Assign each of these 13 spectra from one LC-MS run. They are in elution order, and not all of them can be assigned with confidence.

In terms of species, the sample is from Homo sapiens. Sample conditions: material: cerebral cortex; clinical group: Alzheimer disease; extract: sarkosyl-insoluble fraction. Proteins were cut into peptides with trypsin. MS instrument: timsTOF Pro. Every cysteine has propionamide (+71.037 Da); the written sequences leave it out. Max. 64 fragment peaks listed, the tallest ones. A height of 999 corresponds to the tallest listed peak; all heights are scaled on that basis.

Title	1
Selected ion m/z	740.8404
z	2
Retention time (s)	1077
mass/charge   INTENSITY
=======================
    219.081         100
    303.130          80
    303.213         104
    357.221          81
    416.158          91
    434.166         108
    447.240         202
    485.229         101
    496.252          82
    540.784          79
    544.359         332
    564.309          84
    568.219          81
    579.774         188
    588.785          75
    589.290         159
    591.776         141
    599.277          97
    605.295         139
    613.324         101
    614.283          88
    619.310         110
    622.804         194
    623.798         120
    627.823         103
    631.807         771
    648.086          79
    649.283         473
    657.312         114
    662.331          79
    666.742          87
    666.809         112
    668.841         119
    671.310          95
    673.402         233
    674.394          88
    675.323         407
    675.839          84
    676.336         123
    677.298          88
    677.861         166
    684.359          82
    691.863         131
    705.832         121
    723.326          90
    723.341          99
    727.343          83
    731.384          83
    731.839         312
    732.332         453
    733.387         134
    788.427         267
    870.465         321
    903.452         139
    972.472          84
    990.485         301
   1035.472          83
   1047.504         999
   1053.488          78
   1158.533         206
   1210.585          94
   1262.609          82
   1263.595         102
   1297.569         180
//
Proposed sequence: MSSQGSDDEQIKR - almost certain
Modifications: none; Taxon: Homo sapiens
Fragment assignments:
- b2, 219.081
- SSQ internal, 303.130
- y2, 303.213
- b4-H2O, 416.158
- b4, 434.166
- y4, 544.359
- y10-NH3++, 579.774
- y11-H2O++, 622.804
- y11++, 631.807
- y12-NH3++, 666.809
- y5, 673.402
- y12++, 675.323
- precursor-H2O++, 731.839
- precursor-NH3++, 732.332
- y6, 788.427
- y7, 903.452
- y8-H2O, 972.472
- y8, 990.485
- y9, 1047.504
- y10-NH3, 1158.533
- y11, 1262.609

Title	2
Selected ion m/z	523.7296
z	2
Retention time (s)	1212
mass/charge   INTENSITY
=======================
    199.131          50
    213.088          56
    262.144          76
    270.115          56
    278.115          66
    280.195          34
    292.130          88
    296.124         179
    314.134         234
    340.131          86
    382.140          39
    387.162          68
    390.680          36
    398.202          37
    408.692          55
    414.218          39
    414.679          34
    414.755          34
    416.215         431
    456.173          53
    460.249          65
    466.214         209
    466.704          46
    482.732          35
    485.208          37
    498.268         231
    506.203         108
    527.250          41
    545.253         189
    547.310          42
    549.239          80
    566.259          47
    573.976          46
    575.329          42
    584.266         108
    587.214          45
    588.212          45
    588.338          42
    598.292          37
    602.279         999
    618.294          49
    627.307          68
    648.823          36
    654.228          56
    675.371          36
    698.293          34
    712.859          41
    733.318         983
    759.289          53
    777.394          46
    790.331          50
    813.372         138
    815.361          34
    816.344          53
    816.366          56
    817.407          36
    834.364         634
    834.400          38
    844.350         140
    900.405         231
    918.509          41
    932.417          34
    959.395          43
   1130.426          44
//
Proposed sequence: DPTMGEGPDK - almost certain
Modifications: none; Taxon: Homo sapiens
Fragment assignments:
- b2, 213.088
- y2, 262.144
- b3-H2O, 296.124
- b3, 314.134
- y4-H2O, 398.202
- y4, 416.215
- y9++, 466.214
- y5-H2O, 527.250
- y5, 545.253
- y6-H2O, 584.266
- y6, 602.279
- y7, 733.318
- y8-H2O, 816.366
- y8, 834.364

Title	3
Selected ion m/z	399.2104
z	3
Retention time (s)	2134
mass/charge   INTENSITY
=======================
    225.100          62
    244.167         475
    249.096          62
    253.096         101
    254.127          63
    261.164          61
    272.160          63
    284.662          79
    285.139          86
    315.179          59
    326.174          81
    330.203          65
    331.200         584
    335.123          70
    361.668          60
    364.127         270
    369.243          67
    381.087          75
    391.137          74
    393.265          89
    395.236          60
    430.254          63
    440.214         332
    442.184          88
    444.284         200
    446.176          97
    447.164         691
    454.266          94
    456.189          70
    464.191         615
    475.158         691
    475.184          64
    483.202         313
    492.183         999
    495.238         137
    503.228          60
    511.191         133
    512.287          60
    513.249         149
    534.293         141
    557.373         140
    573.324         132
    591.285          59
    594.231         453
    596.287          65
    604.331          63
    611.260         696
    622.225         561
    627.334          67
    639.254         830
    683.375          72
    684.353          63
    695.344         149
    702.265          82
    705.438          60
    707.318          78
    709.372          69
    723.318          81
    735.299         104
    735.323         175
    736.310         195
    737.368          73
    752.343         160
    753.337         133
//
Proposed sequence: (pyro)-EQDHFLISPK - about even
Fragment assignments:
- y2, 244.167
- y3, 331.200
- y4, 444.284
- a4, 464.191
- b4-NH3, 475.158
- b4, 492.183
- DHFL internal, 513.249
- y5, 557.373
- a5, 611.260
- b5-NH3, 622.225
- b5, 639.254
- b6-NH3, 735.323
- b6, 752.343

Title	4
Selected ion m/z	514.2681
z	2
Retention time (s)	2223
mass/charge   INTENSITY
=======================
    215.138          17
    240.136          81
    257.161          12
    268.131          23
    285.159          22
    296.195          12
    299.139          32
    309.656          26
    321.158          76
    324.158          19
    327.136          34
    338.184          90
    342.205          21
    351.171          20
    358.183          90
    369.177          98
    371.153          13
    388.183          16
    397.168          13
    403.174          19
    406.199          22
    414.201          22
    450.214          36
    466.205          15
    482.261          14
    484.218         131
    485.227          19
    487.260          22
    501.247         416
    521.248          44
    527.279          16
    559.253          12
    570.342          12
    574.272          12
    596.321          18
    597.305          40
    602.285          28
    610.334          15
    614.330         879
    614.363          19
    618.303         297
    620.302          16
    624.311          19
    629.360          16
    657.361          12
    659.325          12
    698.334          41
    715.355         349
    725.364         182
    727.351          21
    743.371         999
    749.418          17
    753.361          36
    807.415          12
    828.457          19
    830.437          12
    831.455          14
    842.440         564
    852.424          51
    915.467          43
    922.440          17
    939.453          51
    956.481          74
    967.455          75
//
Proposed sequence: ANVELYYR - almost certain
Modifications: none; Taxon: Homo sapiens
Fragment assignments:
- a3, 257.161
- b3-NH3, 268.131
- b3, 285.159
- YY-CO internal, 299.139
- y2-NH3, 321.158
- YY internal, 327.136
- y2, 338.184
- VEL internal, 342.205
- b4-NH3, 397.168
- ELY internal, 406.199
- b4, 414.201
- y3-NH3, 484.218
- y3, 501.247
- b5, 527.279
- y4-H2O, 596.321
- y4-NH3, 597.305
- y4, 614.330
- y5-H2O, 725.364
- y5, 743.371
- y6, 842.440
- y7-NH3, 939.453
- y7, 956.481

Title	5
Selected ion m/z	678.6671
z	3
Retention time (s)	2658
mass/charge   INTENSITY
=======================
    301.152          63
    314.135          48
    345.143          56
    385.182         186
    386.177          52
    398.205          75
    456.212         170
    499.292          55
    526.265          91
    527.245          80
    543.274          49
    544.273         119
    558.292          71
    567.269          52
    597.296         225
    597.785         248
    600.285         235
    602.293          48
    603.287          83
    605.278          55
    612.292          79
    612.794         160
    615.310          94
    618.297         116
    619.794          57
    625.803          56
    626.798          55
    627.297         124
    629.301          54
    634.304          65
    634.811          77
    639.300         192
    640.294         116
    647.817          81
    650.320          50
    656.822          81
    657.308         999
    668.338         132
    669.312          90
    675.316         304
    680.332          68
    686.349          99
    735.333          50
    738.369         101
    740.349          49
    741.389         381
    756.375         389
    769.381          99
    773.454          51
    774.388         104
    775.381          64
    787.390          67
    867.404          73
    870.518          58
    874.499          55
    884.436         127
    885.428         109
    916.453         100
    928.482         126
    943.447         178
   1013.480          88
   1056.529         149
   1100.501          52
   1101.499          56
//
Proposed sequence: QTTAAAAATFSEQVGGGS(-h2o)GGAGR - less likely
Fragment assignments:
- b3-NH3, 314.135
- SEQ internal, 345.143
- b5-NH3, 456.212
- b6-H2O, 526.265
- b6-NH3, 527.245
- b6, 544.273
- b7-H2O, 597.296
- y8, 600.285
- y21+++, 602.293
- b7, 615.310
- y9-H2O, 639.300
- y9, 657.308
- b8-H2O, 668.338
- b8, 686.349
- y10-H2O, 738.369
- y10, 756.375
- b9-H2O, 769.381
- b9, 787.390
- y11-NH3, 867.404
- y11, 884.436
- b10-H2O, 916.453
- y12, 1013.480
- y13, 1100.501
- y13 isotope, 1101.499

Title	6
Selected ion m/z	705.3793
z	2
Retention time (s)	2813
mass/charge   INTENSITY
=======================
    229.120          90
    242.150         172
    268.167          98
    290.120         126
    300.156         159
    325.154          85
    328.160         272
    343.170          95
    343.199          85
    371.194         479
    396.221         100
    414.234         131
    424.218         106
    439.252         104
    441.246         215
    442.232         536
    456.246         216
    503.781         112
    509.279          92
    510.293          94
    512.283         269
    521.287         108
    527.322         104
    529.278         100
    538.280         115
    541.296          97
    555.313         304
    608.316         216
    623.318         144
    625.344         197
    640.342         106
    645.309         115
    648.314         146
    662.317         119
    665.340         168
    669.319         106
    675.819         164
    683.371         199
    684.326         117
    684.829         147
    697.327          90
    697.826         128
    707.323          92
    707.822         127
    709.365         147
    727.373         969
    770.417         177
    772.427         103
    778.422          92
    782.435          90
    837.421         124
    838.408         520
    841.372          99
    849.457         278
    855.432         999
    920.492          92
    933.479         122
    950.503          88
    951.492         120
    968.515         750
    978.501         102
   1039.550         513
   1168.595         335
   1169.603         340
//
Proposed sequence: AAVEALQSQALHAT - almost certain
Modifications: none; Taxon: Homo sapiens
Fragment assignments:
- VE internal, 229.120
- b3, 242.150
- AVE internal, 300.156
- y3, 328.160
- a4, 343.199
- b4, 371.194
- a5, 414.234
- b5-H2O, 424.218
- y4, 441.246
- b5, 442.232
- y5, 512.283
- a6, 527.322
- b6, 555.313
- y6-NH3, 623.318
- y6, 640.342
- b7, 683.371
- y7-H2O, 709.365
- y7, 727.373
- y8-H2O, 837.421
- y8-NH3, 838.408
- y8, 855.432
- y9-H2O, 950.503
- b10-H2O, 951.492
- y9, 968.515
- y10, 1039.550
- y11, 1168.595
- y11 isotope, 1169.603

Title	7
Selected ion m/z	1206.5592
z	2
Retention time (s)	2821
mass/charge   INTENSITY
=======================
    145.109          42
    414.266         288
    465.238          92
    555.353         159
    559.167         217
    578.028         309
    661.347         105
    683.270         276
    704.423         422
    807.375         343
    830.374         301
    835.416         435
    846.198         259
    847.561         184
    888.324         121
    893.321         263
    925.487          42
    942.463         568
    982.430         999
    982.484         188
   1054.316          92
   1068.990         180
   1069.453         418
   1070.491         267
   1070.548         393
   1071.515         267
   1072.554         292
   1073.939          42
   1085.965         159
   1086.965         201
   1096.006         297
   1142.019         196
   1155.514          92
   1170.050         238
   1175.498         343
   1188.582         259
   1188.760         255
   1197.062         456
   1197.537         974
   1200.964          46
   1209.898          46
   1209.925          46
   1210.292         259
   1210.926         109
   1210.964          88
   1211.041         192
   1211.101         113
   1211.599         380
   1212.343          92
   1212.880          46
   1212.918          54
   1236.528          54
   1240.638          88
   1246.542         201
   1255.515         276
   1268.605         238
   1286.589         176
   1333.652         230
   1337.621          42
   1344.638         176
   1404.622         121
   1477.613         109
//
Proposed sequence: KIAELEEEQSQGSTTNSDWMK via the M+1 peak - less likely; or KIAELEEEQ(deam)SQGSTTNSDWMK - less likely; or KIAELEEEQSQ(deam)GSTTNSDWMK - less likely
Fragment assignments, taking the likeliest candidate:
- b5, 555.353
- b15-H2O++, 807.375
- b8, 942.463
- y8, 982.430
- y9, 1069.453
- b9, 1070.548
- y20++, 1142.019
- precursor-H2O++, 1197.062
- precursor-NH3++, 1197.537
- y11-H2O, 1236.528
- b11-NH3, 1268.605

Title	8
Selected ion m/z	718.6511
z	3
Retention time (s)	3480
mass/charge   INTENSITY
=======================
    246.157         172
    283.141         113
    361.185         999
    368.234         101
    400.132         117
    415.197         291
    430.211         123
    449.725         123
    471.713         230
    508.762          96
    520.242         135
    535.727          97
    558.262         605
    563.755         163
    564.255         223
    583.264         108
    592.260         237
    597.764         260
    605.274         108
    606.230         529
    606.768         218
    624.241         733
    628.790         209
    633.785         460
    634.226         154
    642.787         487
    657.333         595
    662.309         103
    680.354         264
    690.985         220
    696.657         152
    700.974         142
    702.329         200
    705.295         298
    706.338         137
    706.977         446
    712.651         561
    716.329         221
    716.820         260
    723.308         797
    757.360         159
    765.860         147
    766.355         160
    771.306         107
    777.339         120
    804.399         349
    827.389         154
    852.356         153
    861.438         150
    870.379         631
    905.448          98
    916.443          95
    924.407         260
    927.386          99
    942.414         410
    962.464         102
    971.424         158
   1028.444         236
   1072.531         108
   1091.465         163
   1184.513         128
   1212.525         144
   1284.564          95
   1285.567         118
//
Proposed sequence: no peptide assigned

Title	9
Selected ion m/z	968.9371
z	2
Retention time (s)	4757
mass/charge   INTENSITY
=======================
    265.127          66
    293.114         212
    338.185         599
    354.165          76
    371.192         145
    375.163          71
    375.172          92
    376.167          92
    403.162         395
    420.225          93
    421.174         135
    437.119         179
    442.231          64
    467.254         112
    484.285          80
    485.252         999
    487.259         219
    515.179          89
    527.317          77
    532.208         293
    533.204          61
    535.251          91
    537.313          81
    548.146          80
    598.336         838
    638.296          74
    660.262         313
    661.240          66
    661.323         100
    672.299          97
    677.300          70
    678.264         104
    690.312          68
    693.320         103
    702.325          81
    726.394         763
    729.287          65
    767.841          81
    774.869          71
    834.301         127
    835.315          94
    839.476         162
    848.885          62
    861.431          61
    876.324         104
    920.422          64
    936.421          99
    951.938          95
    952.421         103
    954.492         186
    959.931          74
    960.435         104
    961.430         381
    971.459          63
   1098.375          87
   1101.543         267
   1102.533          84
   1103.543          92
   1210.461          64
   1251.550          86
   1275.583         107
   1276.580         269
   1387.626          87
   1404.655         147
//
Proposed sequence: Q(deam)QYEQCMDLQLFYR - highly likely; or QQ(deam)YEQCMDLQLFYR - less likely
The peaks do not settle the modification site.
Modifications: deamidation on Q1; Taxon: Homo sapiens
Fragment assignments, taking the likeliest candidate:
- YE internal, 293.114
- y2, 338.185
- b3-H2O, 403.162
- b3, 421.174
- y3, 485.252
- b4-H2O, 532.208
- y4, 598.336
- b5-H2O, 660.262
- b5-NH3, 661.240
- b5, 678.264
- y5, 726.394
- b6-H2O, 834.301
- y6, 839.476
- y7, 954.492
- precursor-H2O++, 959.931
- precursor-NH3++, 960.435
- b8, 1098.375
- y10, 1387.626

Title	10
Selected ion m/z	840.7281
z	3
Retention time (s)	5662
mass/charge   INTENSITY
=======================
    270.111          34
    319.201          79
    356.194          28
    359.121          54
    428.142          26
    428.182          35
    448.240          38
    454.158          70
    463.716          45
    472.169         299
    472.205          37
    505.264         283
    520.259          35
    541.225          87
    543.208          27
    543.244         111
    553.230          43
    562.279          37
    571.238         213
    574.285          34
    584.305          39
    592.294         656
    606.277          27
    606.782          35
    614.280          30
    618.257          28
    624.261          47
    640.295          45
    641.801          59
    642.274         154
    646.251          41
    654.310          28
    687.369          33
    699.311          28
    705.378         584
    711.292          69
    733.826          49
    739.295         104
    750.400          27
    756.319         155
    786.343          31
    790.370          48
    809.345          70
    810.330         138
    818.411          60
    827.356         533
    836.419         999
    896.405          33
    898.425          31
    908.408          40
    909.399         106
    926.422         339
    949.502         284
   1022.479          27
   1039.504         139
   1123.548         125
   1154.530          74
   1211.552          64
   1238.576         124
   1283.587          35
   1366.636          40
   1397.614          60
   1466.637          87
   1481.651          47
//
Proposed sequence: not identified

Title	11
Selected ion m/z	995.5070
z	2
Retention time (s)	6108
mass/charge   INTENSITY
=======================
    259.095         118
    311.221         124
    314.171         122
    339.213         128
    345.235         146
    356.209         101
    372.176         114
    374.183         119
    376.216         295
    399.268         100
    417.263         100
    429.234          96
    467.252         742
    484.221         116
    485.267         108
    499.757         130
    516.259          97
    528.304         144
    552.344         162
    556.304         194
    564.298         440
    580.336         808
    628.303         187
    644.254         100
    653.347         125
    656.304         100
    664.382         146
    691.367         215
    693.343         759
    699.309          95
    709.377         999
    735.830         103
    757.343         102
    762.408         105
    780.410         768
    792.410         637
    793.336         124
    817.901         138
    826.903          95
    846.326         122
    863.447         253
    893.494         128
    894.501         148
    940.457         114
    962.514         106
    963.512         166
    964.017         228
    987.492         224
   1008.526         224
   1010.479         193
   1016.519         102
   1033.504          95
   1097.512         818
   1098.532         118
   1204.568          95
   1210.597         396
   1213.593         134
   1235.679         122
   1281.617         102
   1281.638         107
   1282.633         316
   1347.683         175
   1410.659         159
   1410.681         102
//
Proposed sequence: (pyro)-ELLELEALSM(ox)AVESTGTAK - more likely than not
Fragment assignments:
- LEA internal, 314.171
- ELE internal, 372.176
- y4, 376.216
- b4, 467.252
- y6, 564.298
- b5, 580.336
- b6-H2O, 691.367
- y7, 693.343
- b6, 709.377
- b7-H2O, 762.408
- b7, 780.410
- y8, 792.410
- y16-H2O++, 817.901
- y16++, 826.903
- y9, 863.447
- b8, 893.494
- b9-H2O, 962.514
- precursor-CH4SO++, 963.512
- precursor-CH4SO++ isotope, 964.017
- y10, 1010.479
- y11, 1097.512
- y12, 1210.597
- y13, 1281.638
- y14, 1410.681

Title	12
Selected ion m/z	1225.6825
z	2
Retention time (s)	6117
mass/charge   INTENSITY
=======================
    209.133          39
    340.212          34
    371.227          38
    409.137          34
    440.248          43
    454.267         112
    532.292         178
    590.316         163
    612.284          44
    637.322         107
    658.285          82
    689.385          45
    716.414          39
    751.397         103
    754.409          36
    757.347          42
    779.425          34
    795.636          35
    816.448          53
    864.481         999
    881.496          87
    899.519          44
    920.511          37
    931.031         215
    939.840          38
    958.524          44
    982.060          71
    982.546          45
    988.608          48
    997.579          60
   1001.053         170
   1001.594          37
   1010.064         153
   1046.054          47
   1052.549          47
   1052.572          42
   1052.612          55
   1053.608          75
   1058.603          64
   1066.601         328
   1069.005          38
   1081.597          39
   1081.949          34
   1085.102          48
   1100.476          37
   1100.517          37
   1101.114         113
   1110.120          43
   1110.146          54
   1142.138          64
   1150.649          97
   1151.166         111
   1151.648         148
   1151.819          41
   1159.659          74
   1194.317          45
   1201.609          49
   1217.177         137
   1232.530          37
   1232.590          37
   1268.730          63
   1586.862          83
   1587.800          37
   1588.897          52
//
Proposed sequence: KVPEPEAIPPNILSYLVTGISVN - almost certain
Modifications: none; Taxon: Homo sapiens
Fragment assignments:
- LVTG internal, 371.227
- b4, 454.267
- y6, 590.316
- PEPEAI internal, 637.322
- y7, 689.385
- b7, 751.397
- b15-NH3++, 816.448
- b8, 864.481
- b16++, 881.496
- b17++, 931.031
- b19-H2O++, 1001.053
- b19++, 1010.064
- y10, 1052.572
- b10, 1058.603
- b20++, 1066.601
- b21-H2O++, 1101.114
- b21++, 1110.120
- b22-H2O++, 1150.649
- b22++, 1159.659
- precursor-NH3++, 1217.177

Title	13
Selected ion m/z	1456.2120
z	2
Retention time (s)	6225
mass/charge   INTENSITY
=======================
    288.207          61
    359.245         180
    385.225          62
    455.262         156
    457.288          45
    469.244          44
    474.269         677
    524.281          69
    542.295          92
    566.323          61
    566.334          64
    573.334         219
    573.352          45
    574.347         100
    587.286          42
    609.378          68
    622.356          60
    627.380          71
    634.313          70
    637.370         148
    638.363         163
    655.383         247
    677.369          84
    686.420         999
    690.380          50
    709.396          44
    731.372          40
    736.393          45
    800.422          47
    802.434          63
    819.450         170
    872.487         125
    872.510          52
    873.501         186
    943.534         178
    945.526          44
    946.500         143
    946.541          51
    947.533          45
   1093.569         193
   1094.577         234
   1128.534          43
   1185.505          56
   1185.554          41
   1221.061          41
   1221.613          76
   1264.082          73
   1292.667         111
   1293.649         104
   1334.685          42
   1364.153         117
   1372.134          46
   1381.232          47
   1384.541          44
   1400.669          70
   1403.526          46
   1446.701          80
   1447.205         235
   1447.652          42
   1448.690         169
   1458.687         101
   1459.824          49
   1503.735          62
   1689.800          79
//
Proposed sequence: LAQAASLYQFQADANDMEAWLVDALR via the M+1 peak - highly likely
Modifications: none; Taxon: Homo sapiens
Fragment assignments:
- y2, 288.207
- y3, 359.245
- b5, 455.262
- y4, 474.269
- b6-H2O, 524.281
- b6, 542.295
- y5, 573.334
- a7, 627.380
- b7-H2O, 637.370
- b7-NH3, 638.363
- b7, 655.383
- y6, 686.420
- b8-H2O, 800.422
- y7, 872.510
- y8, 943.534
- b9, 946.500
- b10, 1093.569
- b10 isotope, 1094.577
- y19++, 1128.534
- b11, 1221.613
- y22++, 1264.082
- b12, 1292.667
- precursor-H2O++, 1446.701
- precursor-NH3++, 1447.205
- y13, 1503.735
- y15, 1689.800